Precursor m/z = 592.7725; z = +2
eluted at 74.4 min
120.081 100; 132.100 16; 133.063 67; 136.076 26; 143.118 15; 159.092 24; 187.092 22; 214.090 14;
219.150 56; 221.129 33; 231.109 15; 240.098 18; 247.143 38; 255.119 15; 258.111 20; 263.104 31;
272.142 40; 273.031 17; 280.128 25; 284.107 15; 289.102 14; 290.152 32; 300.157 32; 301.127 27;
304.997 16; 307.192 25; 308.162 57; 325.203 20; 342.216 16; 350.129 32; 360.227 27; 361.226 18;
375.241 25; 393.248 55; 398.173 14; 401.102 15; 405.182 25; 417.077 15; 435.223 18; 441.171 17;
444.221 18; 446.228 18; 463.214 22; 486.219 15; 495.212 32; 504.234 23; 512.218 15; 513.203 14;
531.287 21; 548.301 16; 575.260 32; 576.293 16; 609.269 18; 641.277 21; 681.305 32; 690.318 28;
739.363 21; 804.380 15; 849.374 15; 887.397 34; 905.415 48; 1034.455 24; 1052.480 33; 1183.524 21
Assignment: FVEGAWNTFN (confidence 98%)
Modifications: none
Molecular formula: C56H73N13O16
Precursor mass error: +0.5 ppm
Matched intensity: 35%
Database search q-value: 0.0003
Peptide ends: one end was not made by the enzyme
Annotated peaks:
120.081 100 <immonium F>; 132.100 16 <unassigned>; 133.063 67 <y1>; 136.076 26 <unassigned>; 143.118 15 <unassigned>; 159.092 24 <immonium W>; 187.092 22 <unassigned>; 214.090 14 <unassigned>;
219.150 56 <a2>; 221.129 33 <unassigned>; 231.109 15 <unassigned>; 240.098 18 <unassigned>; 247.143 38 <b2>; 255.119 15 <unassigned>; 258.111 20 <unassigned>; 263.104 31 <y2-NH3>;
272.142 40 <unassigned>; 273.031 17 <unassigned>; 280.128 25 <y2>; 284.107 15 <unassigned>; 289.102 14 <unassigned>; 290.152 32 <unassigned>; 300.157 32 <unassigned>; 301.127 27 <unassigned>;
304.997 16 <unassigned>; 307.192 25 <unassigned>; 308.162 57 <unassigned>; 325.203 20 <unassigned>; 342.216 16 <unassigned>; 350.129 32 <unassigned>; 360.227 27 <unassigned>; 361.226 18 <unassigned>;
375.241 25 <unassigned>; 393.248 55 <unassigned>; 398.173 14 <unassigned>; 401.102 15 <unassigned>; 405.182 25 <unassigned>; 417.077 15 <unassigned>; 435.223 18 <unassigned>; 441.171 17 <unassigned>;
444.221 18 <unassigned>; 446.228 18 <unassigned>; 463.214 22 <unassigned>; 486.219 15 <unassigned>; 495.212 32 <y4>; 504.234 23 <unassigned>; 512.218 15 <unassigned>; 513.203 14 <unassigned>;
531.287 21 <unassigned>; 548.301 16 <unassigned>; 575.260 32 <unassigned>; 576.293 16 <unassigned>; 609.269 18 <unassigned>; 641.277 21 <unassigned>; 681.305 32 <y5>; 690.318 28 <b6>;
739.363 21 <unassigned>; 804.380 15 <b7>; 849.374 15 <unassigned>; 887.397 34 <b8-H2O>; 905.415 48 <b8>; 1034.455 24 <b9-H2O>; 1052.480 33 <b9>; 1183.524 21 <unassigned>

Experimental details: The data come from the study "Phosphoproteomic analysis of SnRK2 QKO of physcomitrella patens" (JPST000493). The sample: organism: Physcomitrella patens. Peptides were generated by digestion with trypsin. The spectra were recorded on TripleTOF 5600.